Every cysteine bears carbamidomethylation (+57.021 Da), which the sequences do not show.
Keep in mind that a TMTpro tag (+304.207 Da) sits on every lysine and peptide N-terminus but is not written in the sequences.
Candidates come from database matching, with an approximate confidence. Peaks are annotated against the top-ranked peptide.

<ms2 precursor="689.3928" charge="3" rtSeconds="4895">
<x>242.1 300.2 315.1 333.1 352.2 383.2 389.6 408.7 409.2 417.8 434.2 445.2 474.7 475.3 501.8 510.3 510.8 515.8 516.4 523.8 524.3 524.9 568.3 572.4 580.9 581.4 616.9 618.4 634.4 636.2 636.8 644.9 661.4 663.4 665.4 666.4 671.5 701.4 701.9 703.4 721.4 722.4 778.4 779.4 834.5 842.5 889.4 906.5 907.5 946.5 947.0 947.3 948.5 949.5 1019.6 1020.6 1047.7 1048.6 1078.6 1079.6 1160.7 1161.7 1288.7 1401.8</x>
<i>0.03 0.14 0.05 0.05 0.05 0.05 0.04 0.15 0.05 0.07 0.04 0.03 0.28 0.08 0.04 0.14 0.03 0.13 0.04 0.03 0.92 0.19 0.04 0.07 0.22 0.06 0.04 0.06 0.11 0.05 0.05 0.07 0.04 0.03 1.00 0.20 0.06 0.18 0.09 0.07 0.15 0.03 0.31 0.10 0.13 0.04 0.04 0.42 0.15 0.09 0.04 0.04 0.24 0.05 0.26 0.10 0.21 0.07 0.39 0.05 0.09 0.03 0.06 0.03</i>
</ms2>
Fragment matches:
383.2: y3
434.2: b1
474.7: b6++
510.3: y9++
524.3: b7++
568.3: y5
580.9: b8++
616.9: y11++
634.4: b3
644.9: b9++
665.4: y6
666.4: y6 M+1
701.4: b10++
703.4: b4-H2O
721.4: b4
722.4: b4 M+1
778.4: y7
779.4: y7 M+1
834.5: b5
842.5: b13++
906.5: y8
907.5: y8 M+1
946.5: b15++
948.5: b6
949.5: b6 M+1
1019.6: y9
1020.6: y9 M+1
1047.7: b7
1048.6: b7 M+1
1160.7: b8
1161.7: b8 M+1
1288.7: b9
1401.8: b10
Candidate: ESLSLNVLQLPNAAHR
Reliability: almost certain, 99%
PTMs: only the fixed ones | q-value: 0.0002 | Protein match: DNA 3'-5' helicase (KY5_5947c, A0A291QHP7) | Order taken from the database: S2-L3, N12-A13, A14-H15

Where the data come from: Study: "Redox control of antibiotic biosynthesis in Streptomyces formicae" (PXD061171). Species sampled: Streptomyces formicae. Conditions of this sample: material: whole-cell biomass; medium: SFM agar; time: 5 days growth. For digestion, trypsin was used. Setup: Orbitrap Eclipse, CID. The fragment scans are low resolution (about ±0.5 m/z).